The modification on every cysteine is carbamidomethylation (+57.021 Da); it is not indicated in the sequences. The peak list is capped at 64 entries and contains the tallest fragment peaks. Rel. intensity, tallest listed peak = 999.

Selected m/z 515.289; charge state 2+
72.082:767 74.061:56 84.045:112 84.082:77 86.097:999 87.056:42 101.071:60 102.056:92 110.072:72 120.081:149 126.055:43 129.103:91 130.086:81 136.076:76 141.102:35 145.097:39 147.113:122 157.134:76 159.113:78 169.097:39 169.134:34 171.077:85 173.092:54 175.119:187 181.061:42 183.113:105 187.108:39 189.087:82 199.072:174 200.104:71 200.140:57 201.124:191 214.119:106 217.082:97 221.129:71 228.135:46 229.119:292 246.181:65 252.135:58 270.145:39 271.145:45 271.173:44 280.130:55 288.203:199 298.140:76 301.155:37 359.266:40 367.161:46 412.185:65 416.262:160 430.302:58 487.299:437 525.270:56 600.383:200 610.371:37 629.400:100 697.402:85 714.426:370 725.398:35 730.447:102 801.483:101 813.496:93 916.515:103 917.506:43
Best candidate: ESVNLAQIR (high)
Chemical formula: C43H76N14O15 | Intensity explained: 64% | Bonds covered: 7 of 8 | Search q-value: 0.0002 | Measured neutral mass: 1028.563 Da
Annotation: imm V 72.082, imm E-H2O 84.045, imm L/I 86.097, imm N 87.056, imm Q 101.071, a1 102.056, internal SV-CO 159.113, internal SV-H2O 169.097, y1 175.119, internal SV 187.108, a2 189.087, b2-H2O 199.072, internal AQ 200.104, internal NL-CO 200.140, internal VN 214.119, b2 217.082, internal NL 228.135, y2-NH3 271.173, y2 288.203, b3-H2O 298.140, b4-H2O 412.185, y3 416.262, y4 487.299, b5-H2O 525.270, y5 600.383, y6-NH3 697.402, y6 714.426, y7 813.496
Probably co-isolated: LDATAQALVK (2+), giving y1 147.113, b2 229.119, y2 246.181, y3 359.266, y4 430.302, y6 629.400, y7 730.447, y8 801.483, y9 916.515

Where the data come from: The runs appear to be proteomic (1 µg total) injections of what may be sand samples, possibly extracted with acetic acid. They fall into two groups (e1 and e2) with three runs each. Enzyme used for proteolysis: trypsin. Acquired with HCD fragmentation.